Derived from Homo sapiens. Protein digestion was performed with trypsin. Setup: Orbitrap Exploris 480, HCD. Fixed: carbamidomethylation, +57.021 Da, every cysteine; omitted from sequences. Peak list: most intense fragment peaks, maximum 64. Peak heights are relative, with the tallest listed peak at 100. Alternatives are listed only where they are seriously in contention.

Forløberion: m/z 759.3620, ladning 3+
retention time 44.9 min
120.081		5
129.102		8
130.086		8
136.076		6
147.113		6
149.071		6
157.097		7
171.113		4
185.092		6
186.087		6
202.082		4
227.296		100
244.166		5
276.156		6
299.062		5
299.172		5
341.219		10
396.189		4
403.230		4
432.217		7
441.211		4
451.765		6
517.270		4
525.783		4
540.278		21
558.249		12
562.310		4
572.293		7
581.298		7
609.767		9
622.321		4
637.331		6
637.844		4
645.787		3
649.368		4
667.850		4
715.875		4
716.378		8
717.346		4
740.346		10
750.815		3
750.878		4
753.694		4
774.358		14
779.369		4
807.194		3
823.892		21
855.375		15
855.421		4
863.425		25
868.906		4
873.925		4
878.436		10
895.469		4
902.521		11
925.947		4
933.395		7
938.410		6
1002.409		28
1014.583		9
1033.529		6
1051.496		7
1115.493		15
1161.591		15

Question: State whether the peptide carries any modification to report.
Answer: Yes, this peptide carries oxidation on M13.

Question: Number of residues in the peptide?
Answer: Residues: 20.

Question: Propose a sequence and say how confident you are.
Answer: TTTHVPPELGQIM[Oxidation]DSETFEK, probability 99%

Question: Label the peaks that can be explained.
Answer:
- y1, 147.113
- y2, 276.156
- y6, 740.346
- y7, 855.375
- y8, 1002.409
- y9, 1115.493
- y9++, 558.249
- y15++, 868.906
- b4, 441.211
- b5, 540.278
- b6, 637.331
- b8, 863.425
- b8++, 432.217
- b10, 1033.529
- b10++, 517.270
- b11, 1161.591
- b11++, 581.298
- b12++, 637.844
- y1-H2O, 129.102
- y1-NH3, 130.086
- y8-CH4SO, 938.410
- y9-CH4SO, 1051.496
- b2-H2O, 185.092
- b7-H2O, 716.378
- b11-H2O++, 572.293
- parent-NH3+++, 753.694
- int(LG), 171.113
- int(GQ), 186.087
- int(LGQ), 299.172
- int(PPELGQ), 622.321
- immonium F, 120.081